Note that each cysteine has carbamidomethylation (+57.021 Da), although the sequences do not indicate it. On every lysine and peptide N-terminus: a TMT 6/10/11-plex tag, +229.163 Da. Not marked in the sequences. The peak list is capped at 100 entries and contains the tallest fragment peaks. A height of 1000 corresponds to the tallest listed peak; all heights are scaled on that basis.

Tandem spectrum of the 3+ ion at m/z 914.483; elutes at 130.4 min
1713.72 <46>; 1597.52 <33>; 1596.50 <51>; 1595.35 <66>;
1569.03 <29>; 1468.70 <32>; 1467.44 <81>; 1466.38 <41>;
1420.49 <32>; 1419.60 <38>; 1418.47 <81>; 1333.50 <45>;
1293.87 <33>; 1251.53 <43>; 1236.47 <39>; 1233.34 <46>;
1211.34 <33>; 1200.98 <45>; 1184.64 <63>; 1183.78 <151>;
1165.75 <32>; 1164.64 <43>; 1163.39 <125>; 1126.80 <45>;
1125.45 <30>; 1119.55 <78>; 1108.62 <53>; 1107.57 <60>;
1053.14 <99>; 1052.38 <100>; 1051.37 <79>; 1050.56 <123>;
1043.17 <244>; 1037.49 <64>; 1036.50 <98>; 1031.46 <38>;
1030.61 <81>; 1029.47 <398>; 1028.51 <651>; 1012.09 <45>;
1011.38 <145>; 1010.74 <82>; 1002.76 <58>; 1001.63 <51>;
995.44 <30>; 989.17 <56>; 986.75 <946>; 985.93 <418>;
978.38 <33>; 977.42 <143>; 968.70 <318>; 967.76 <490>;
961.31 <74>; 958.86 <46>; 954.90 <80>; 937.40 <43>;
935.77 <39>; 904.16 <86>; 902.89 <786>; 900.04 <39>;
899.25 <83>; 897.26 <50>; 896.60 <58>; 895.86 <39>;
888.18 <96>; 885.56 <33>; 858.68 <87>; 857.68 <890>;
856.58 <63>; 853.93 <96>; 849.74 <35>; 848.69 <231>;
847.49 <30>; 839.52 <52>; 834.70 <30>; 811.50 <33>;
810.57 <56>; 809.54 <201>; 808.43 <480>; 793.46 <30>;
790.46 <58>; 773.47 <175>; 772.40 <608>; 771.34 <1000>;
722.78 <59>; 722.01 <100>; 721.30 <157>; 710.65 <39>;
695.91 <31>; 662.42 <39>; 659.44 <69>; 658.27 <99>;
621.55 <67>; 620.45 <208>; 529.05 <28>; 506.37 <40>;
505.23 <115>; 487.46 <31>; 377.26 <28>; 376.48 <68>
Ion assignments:
y2 505.23
y2 iso1 506.37
y3 620.45
y3 iso1 621.55
b4 658.27
y10++ 662.42
y4 721.30
b5 771.34
b5 iso1 772.40
y5 808.43
y5 iso1 809.54
y14-H2O++ or y14-NH3++ 848.69
b14++ 853.93
y14++ 857.68
y15++ 937.40
b16++ 967.76
y16-NH3++ or y16-H2O++ 977.42
y16++ 985.93
b17++ or b7-NH3 1011.38
b7 1028.51
b7 iso1 1029.47
y7 1036.50
y7 iso1 1037.49
b18-H2O++ 1052.38
b8 1125.45
b20++ 1183.78
y9 1236.47
y14 1713.72
ID: LSVEIPCPPPVSEADLSTDEK (prob. 99%)
Mods: only the fixed ones; Chemical formula: C114[13C]8H199N25[15N]2O41S; Theoretical neutral mass: 2740.4247 Da; Share of listed intensity explained: 54%; Backbone bonds with an ion: 13 of 20; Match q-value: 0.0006; Source protein: Microtubule-associated protein 2 (Map2, P20357); Residues: 1175-1195; Taxon: Mus musculus

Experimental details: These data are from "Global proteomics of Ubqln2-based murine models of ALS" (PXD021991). Species in the dataset: Homo sapiens and Mus musculus. The sample: material: hippocampus; tmt channels: Ubqln2 knockout and wild type littermates mixed; method: TMT10-plex SPS-MS3, Orbitrap Fusion; fraction: 2. Proteolytic enzyme: trypsin. The spectra were recorded with CID fragmentation. Low-resolution MS/MS; allow 0.5 m/z on fragment masses.